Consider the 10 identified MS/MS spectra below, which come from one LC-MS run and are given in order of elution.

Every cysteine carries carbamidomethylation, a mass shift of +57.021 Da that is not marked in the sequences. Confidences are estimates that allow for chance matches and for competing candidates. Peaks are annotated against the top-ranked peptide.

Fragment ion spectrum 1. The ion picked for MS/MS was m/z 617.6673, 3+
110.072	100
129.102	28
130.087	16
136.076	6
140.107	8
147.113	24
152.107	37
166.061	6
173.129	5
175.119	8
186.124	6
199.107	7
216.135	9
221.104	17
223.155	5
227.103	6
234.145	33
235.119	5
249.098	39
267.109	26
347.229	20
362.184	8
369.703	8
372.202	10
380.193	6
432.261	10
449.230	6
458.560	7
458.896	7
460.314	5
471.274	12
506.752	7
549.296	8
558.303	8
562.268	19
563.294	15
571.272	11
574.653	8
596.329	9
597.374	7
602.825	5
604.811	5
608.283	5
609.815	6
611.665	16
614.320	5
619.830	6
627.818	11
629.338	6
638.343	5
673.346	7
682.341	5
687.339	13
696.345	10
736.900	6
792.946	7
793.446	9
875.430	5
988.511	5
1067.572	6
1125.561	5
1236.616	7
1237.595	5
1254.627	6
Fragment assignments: 110.072 = Imm-H | 129.102 = y1-H2O | 130.087 = y1-NH3 | 147.113 = y1 | 216.135 = y2-H2O | 234.145 = y2 | 249.098 = b2-H2O | 267.109 = b2 | 347.229 = y3 | 362.184 = b3-H2O | 380.193 = b3 | 460.314 = y4 | 558.303 = b4-H2O | 562.268 = b10-H2O++ | 571.272 = b10++ | 574.653 = y15+++ | 597.374 = y5 | 602.825 = y11++ | 611.665 = p-H2O+++ | 627.818 = b11++ | 629.338 = b5-H2O | 638.343 = y12++ | 687.339 = b12-H2O++ | 696.345 = b12++ | 792.946 = y14++ | 793.446 = y14++ isotope | 1236.616 = b11-H2O | 1237.595 = b11-NH3 | 1254.627 = b11
ID: EHLK[Crotonyl]AHGGENIHIISK (prob. 0.99)
Mods: crotonylation on K4 | Calculated monoisotopic mass: 1849.9799 Da | Error: +0.1 ppm | Source protein: Pyruvate kinase I (pykF, P0AD62) | Taxon: Escherichia coli

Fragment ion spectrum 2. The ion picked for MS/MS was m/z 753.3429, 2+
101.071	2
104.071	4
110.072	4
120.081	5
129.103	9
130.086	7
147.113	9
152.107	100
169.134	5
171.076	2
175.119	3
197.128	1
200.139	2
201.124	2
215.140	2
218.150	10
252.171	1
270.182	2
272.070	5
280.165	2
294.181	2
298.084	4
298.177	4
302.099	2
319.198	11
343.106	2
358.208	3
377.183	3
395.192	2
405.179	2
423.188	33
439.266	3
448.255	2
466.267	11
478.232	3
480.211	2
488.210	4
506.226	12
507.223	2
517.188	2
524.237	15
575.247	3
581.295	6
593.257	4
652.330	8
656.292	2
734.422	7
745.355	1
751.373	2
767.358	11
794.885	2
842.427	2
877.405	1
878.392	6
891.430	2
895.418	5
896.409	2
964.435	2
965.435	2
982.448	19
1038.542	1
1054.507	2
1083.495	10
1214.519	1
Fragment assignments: 101.071 = Imm-Q | 120.081 = Imm-F | 129.103 = y1-H2O | 130.086 = y1-NH3 | 147.113 = y1 | 200.139 = y2-H2O | 201.124 = y2-NH3 | 218.150 = y2 | 270.182 = int(K[Crotonyl]T-CO) | 280.165 = int(K[Crotonyl]T-H2O) | 298.177 = int(K[Crotonyl]T) | 302.099 = int(DAD) | 319.198 = y3 | 395.192 = a3 | 405.179 = b3-H2O | 423.188 = b3 | 448.255 = y4-H2O | 466.267 = y4 | 506.226 = b4-H2O | 524.237 = b4 | 581.295 = y5 | 593.257 = b5-H2O | 652.330 = y6 | 767.358 = y7 | 877.405 = y8-H2O | 878.392 = y8-NH3 | 895.418 = y8 | 964.435 = y9-H2O | 965.435 = y9-H2O isotope | 982.448 = y9 | 1083.495 = y10
ID: [Gln->pyro-Glu]-QDK[Crotonyl]TSQDADFTAK (prob. 0.99)
Mods: cyclisation to pyroglutamate on the N-terminus and crotonylation on K3 | Calculated monoisotopic mass: 1504.6682 Da | Error: +2.0 ppm | Source protein: Sec-independent protein translocase protein TatA (tatA, P69430) | Taxon: Escherichia coli

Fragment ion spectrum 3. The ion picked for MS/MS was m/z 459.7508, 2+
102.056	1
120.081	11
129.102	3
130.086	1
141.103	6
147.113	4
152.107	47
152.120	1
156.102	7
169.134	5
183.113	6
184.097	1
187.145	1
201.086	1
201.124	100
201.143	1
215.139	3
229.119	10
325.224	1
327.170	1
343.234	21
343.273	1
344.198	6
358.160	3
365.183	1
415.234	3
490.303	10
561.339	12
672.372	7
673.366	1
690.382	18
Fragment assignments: 102.056 = Imm-E | 120.081 = Imm-F | 129.102 = y1-H2O | 130.086 = y1-NH3 | 147.113 = y1 | 201.086 = int(EA) | 201.124 = a2 | 229.119 = b2 | 325.224 = y2-H2O | 343.234 = y2 | 344.198 = int(FK[Crotonyl]) | 358.160 = b3 | 415.234 = int(AFK[Crotonyl]) | 490.303 = y3 | 561.339 = y4 | 672.372 = y5-H2O | 690.382 = y5
ID: DIEAFK[Crotonyl]K (prob. 0.99)
Mods: crotonylation on K6 | Calculated monoisotopic mass: 917.4858 Da | Error: +1.3 ppm | Source protein: PTS system mannose-specific EIIAB component (manX, P69799) | Taxon: Escherichia coli

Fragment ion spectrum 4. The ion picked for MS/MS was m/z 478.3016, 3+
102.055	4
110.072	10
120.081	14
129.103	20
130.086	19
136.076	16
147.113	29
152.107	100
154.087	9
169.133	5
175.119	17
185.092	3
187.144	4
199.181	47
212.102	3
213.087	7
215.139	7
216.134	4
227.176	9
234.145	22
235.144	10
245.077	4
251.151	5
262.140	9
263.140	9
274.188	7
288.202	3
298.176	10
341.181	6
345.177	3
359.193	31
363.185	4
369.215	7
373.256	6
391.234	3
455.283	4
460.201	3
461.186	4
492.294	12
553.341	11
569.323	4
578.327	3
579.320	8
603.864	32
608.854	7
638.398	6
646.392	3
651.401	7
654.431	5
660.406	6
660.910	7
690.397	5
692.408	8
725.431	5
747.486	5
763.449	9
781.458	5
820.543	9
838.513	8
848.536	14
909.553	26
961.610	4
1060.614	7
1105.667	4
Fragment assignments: 129.103 = y1-H2O | 130.086 = y1-NH3 | 147.113 = y1 | 199.181 = a2 | 227.176 = b2 | 262.140 = y2 | 341.181 = y3-H2O | 359.193 = y3 | 369.215 = int(TK[Crotonyl]A) | 455.283 = y8++ | 553.341 = y9++ | 603.864 = y10++ | 651.401 = y11-H2O++ | 660.406 = y11++ | 660.910 = y11++ isotope | 725.431 = y6 | 838.513 = y7 | 909.553 = y8 | 1105.667 = y9
ID: LLTK[Crotonyl]ALRPLPDK (prob. 0.99)
Mods: crotonylation on K4 | Calculated monoisotopic mass: 1431.8813 Da | Error: +1.1 ppm

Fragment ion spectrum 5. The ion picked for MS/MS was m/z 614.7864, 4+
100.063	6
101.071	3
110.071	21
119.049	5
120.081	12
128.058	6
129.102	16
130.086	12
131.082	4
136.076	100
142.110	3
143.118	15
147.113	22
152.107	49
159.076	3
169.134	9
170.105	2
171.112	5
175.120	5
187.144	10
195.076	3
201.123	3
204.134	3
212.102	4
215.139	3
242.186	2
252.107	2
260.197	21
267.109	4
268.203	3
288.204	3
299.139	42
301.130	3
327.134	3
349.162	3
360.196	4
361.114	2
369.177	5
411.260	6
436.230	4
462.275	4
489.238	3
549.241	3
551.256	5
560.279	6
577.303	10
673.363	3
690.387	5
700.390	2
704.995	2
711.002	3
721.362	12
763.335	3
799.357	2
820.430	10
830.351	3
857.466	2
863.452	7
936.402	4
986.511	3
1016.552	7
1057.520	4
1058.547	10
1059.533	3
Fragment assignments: 110.071 = Imm-H | 120.081 = Imm-F | 129.102 = y1-H2O | 130.086 = y1-NH3 | 136.076 = Imm-Y | 143.118 = int(AV-CO) | 147.113 = y1 | 171.112 = int(AV) | 212.102 = int(PN) | 242.186 = y2-H2O | 252.107 = int(NH) | 260.197 = y2 | 267.109 = int(HE) | 299.139 = a2 | 301.130 = int(HY) | 327.134 = b2 | 349.162 = int(PNH) | 489.238 = int(YK[Crotonyl]E) | 549.241 = int(PNHEA) | 700.390 = y5 | 863.452 = y6
ID: YYPNHEAVDFYGHYK[Crotonyl]EDIK (prob. 0.90)
Mods: crotonylation on K15 | Calculated monoisotopic mass: 2455.1121 Da | Error: +1.8 ppm | Source protein: 6-phospho-beta-glucosidase BglA (bglA, Q46829) | Taxon: Escherichia coli

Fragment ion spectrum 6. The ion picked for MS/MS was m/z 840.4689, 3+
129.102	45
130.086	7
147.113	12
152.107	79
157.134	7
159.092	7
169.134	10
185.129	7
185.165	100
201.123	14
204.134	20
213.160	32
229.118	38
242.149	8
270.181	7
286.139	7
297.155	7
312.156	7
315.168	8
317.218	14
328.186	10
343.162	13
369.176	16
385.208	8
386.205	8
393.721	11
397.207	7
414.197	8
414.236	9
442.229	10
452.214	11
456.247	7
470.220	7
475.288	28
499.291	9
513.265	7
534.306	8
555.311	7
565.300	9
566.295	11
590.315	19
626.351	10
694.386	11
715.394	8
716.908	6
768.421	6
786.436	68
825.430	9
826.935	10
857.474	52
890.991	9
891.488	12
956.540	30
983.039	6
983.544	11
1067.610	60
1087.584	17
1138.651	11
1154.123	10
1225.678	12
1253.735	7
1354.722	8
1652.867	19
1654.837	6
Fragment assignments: 129.102 = y1-H2O | 130.086 = y1-NH3 | 147.113 = y1 | 157.134 = int(IA-CO) | 185.129 = int(IA) | 185.165 = a2 | 201.123 = y4-NH3++ | 204.134 = y2 | 213.160 = b2 | 242.149 = int(GIA) | 270.181 = b3 | 286.139 = int(DGI) | 312.156 = int(PVD) | 317.218 = y3 | 343.162 = int(GDGI) | 369.176 = int(PVDG) | 385.208 = b4 | 393.721 = y8++ | 414.236 = a5 | 442.229 = b5 | 475.288 = y5 | 555.311 = b6 | 566.295 = int(PTGNK[Crotonyl]) | 590.315 = y6 | 626.351 = b7 | 716.908 = b14++ | 768.421 = y8-H2O | 786.436 = y8 | 826.935 = y16++ | 857.474 = y9 | 890.991 = y17++ | 891.488 = y17++ isotope | 956.540 = y10 | 983.039 = y19++ | 983.544 = y19++ isotope | 1087.584 = y11 | 1154.123 = y23++ | 1652.867 = y16
ID: IVGDGIAIKPTGNK[Crotonyl]MVAPVDGTIGK (prob. 0.99)
Mods: crotonylation on K14 | Calculated monoisotopic mass: 2518.3829 Da | Error: +0.8 ppm | Source protein: PTS system glucose-specific EIIA component (crr, P69783) | Taxon: Escherichia coli

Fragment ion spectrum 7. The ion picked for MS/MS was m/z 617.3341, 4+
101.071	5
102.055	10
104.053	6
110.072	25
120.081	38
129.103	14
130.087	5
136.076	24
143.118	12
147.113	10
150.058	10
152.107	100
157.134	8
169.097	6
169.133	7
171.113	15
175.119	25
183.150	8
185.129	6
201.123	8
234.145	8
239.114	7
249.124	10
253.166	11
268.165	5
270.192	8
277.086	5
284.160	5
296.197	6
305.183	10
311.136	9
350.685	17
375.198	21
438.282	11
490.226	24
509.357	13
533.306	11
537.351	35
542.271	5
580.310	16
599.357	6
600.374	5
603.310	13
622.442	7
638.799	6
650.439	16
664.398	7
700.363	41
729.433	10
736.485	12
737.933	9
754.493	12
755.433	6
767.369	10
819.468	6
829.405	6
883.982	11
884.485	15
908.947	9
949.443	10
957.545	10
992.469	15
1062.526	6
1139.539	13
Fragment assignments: 102.055 = Imm-E | 110.072 = Imm-H | 120.081 = Imm-F | 136.076 = Imm-Y | 143.118 = int(AV-CO) | 169.097 = int(PA) | 171.113 = int(AV) | 175.119 = y1 | 201.123 = int(LS) | 239.114 = int(TH) | 253.166 = b2-NH3 | 268.165 = int(PAV) | 270.192 = b2 | 284.160 = int(SK[Crotonyl]) | 350.685 = y6++ | 375.198 = y3 | 438.282 = b4 | 490.226 = y4 | 509.357 = a5 | 537.351 = b5 | 603.310 = y5 | 622.442 = a6 | 638.799 = y10++ | 650.439 = b6 | 664.398 = b12++ | 700.363 = y6 | 737.933 = b13++ | 767.369 = y13++ | 819.468 = b14++ | 829.405 = y7 | 883.982 = b15++ | 884.485 = b15++ isotope | 908.947 = y15++ | 992.469 = y8 | 1139.539 = y9
ID: LRPAVLSK[Crotonyl]GVTHFYEPLDAER (prob. 0.99)
Mods: crotonylation on K8 | Calculated monoisotopic mass: 2465.3067 Da | Error: +0.2 ppm | Source protein: tRNA pseudouridine synthase A (truA, P65845) | Taxon: Escherichia coli

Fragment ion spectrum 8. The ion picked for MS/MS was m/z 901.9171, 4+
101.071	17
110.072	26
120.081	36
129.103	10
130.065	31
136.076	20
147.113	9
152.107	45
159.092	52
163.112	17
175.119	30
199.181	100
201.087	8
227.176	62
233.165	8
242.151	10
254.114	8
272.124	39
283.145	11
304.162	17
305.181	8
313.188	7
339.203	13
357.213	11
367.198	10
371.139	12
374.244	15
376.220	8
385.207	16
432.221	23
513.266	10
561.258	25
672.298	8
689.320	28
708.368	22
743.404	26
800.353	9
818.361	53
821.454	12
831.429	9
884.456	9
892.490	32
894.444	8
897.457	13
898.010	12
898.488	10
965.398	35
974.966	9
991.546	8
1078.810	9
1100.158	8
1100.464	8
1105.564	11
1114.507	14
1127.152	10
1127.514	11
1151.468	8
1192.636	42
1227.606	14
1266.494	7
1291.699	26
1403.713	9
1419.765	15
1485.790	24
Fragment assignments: 101.071 = Imm-Q | 110.072 = Imm-H | 120.081 = Imm-F | 136.076 = Imm-Y | 159.092 = Imm-W | 175.119 = y1 | 199.181 = a2 | 227.176 = b2 | 304.162 = y2 | 374.244 = b3 | 432.221 = y3 | 561.258 = y4 | 672.298 = y5-NH3 | 689.320 = y5 | 800.353 = y6-H2O | 818.361 = y6 | 965.398 = y7 | 1151.468 = y8 | 1227.606 = b22++ | 1266.494 = y9
ID: ILFYTGVNHK[Crotonyl]IGEVHDGAATM[Oxidation]DWM[Oxidation]EQEQER (prob. 0.90)
Mods: crotonylation on K10, oxidation on M21 and oxidation on M24 | Calculated monoisotopic mass: 3603.6399 Da | Error: -0.2 ppm | Source protein: Elongation factor G (fusA, P0A6N0) | Taxon: Escherichia coli
Likely co-fragmented peptide: EAAIQVSNVAIFNAATGK (2+), giving 147.113 = y1 | 201.087 = b2 | 272.124 = b3 | 305.181 = y3 | 376.220 = y4 | 385.207 = b4 | 513.266 = b5 | 708.368 = y7 | 821.454 = y8 | 892.490 = y9 | 1192.636 = y12 | 1291.699 = y13 | 1419.765 = y14

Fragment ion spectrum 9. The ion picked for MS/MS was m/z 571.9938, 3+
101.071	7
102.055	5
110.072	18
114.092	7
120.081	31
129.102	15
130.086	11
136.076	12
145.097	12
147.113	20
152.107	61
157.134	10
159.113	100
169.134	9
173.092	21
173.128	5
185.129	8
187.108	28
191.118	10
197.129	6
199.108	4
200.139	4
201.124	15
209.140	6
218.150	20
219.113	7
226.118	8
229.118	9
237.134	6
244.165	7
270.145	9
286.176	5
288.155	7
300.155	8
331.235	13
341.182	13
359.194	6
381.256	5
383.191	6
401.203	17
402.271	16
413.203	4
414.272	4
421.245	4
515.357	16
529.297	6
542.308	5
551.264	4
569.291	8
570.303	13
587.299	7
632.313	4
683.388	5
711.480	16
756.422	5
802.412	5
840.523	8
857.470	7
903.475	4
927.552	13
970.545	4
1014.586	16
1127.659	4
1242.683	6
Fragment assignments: 102.055 = Imm-E | 129.102 = y1-H2O | 130.086 = y1-NH3 | 145.097 = int(TA-CO) | 147.113 = y1 | 157.134 = int(AI-CO) | 159.113 = a2 | 173.092 = int(TA) | 185.129 = int(AI) | 187.108 = b2 | 200.139 = y2-H2O | 201.124 = y2-NH3 | 218.150 = y2 | 229.118 = int(ID) | 270.145 = b3-H2O | 286.176 = int(TAI) | 288.155 = b3 | 300.155 = int(AID) | 331.235 = y3 | 341.182 = b4-H2O | 359.194 = b4 | 401.203 = int(TAID) | 402.271 = y4 | 413.203 = int(SEK[Crotonyl]) | 515.357 = y5 | 569.291 = b6-H2O | 587.299 = b6 | 711.480 = y6 | 840.523 = y7 | 927.552 = y8 | 1014.586 = y9 | 1127.659 = y10 | 1242.683 = y11
ID: SVTAIDISSEK[Crotonyl]LALAK (prob. 0.99)
Mods: crotonylation on K11 | Calculated monoisotopic mass: 1712.9560 Da | Error: +2.1 ppm | Source protein: Galactitol 1-phosphate 5-dehydrogenase (gatD, P0A9S4) | Taxon: Escherichia coli

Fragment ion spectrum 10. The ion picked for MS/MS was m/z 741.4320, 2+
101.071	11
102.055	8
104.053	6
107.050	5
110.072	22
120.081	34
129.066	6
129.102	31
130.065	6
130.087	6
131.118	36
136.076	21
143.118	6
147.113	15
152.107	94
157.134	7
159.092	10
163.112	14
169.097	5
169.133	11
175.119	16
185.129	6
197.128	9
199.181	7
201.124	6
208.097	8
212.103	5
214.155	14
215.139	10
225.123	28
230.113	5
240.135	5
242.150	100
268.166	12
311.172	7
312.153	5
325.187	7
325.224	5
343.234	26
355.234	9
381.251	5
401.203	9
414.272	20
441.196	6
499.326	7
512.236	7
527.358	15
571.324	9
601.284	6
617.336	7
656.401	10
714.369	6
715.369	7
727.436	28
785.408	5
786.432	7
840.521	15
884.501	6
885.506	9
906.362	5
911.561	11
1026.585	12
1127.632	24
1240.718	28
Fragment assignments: 101.071 = Imm-Q | 102.055 = Imm-E | 129.102 = y1-H2O | 130.087 = y1-NH3 | 147.113 = y1 | 214.155 = a2 | 225.123 = b2-NH3 | 242.150 = b2 | 325.224 = y2-H2O | 343.234 = y2 | 355.234 = b3 | 381.251 = int(LAK[Crotonyl]) | 401.203 = int(LTDA) | 414.272 = y3 | 527.358 = y4 | 656.401 = y5 | 727.436 = y6 | 840.521 = y7 | 911.561 = y8 | 1026.585 = y9 | 1127.632 = y10 | 1240.718 = y11
ID: IQLTDAIAELAK[Crotonyl]K (prob. 0.99)
Mods: crotonylation on K12 | Calculated monoisotopic mass: 1480.8501 Da | Error: -0.4 ppm | Source protein: UTP--glucose-1-phosphate uridylyltransferase (galF, P0AAB7) | Taxon: Escherichia coli

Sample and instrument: Sample species: Escherichia coli. Sample details: material: whole-cell protein; genotype: wild type; extract: crotonyl-lysine peptide enrichment. The digestion used trypsin. Data were collected with HCD fragmentation on Q Exactive.